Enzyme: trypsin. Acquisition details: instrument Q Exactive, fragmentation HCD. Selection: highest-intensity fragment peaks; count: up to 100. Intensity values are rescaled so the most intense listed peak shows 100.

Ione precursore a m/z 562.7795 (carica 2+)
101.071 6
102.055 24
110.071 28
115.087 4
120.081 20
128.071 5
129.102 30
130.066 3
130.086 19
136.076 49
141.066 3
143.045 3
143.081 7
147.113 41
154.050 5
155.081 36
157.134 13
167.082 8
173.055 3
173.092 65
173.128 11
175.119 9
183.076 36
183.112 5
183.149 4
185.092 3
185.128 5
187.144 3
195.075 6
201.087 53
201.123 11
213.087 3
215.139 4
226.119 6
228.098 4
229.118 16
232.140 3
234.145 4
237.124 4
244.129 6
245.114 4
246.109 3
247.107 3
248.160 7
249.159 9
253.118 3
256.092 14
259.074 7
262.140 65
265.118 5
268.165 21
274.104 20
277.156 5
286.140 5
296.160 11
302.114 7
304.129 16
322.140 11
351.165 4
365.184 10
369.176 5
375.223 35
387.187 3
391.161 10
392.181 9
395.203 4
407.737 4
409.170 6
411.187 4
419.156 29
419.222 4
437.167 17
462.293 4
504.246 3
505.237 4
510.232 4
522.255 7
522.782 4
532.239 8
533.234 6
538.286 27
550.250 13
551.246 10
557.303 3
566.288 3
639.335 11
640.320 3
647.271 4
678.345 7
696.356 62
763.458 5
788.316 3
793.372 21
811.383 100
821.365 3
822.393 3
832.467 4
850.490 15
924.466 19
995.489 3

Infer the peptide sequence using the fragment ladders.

For precursor m/z 562.7795 and charge 2+: neutral mass 1123.544 Da.

Stepping through the y ions from the C-terminus, beginning from water plus a proton (19.018):
y1 147.113: +128.095 = K
y2 262.140: +115.027 = D
y3 375.223: +113.083 = L/I
y4 538.286: +163.063 = Y
y5 639.335: +101.049 = T
y6 696.356: +57.021 = G
y7 811.383: +115.027 = D
y8 924.466: +113.083 = L/I
Mass difference, last y ion to MH+: 200.09 = a gap consistent with A + E

Putting the steps together: <gap 200.09>LDGTYLDK. This is not a full sequence. Each L may be isoleucine.

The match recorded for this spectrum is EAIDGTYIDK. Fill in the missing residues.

EA accounts for the 200.09 gap (calc. 200.080).
Calculated mass 1123.540 Da; observed 1123.544 Da.

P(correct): 99%
Ion assignments:
y1+ 147.113
y2+ 262.140
y3+ 375.223
y4+ 538.286
y5+ 639.335
y6+ 696.356
y7+ 811.383
y8+ 924.466
b2+ 201.087
y1-H2O+ 129.102
y1-NH3+ 130.086
y2-H2O+ 244.129
y2-NH3+ 245.114
y6-H2O+ 678.345
y7-H2O+ 793.372
b2-H2O+ 183.076
b3-H2O+ 296.160
b4-H2O+ 411.187
a1+ 102.055
a2+ 173.092
int(AI-CO) 157.134
int(DG) 173.055
int(AI) 185.128
int(ID-CO) 201.123
int(ID) 229.118
int(TY-CO) 237.124
int(TY-H2O) 247.107
int(YI-CO) 249.159
int(DGT-H2O) 256.092
int(TY) 265.118
int(DGT) 274.104
int(YI) 277.156
int(IDG) 286.140
int(GTY-H2O) 304.129
int(GTY) 322.140
int(IDGT) 387.187
int(YID) 392.181
int(DGTY) 437.167
imm. Y 136.076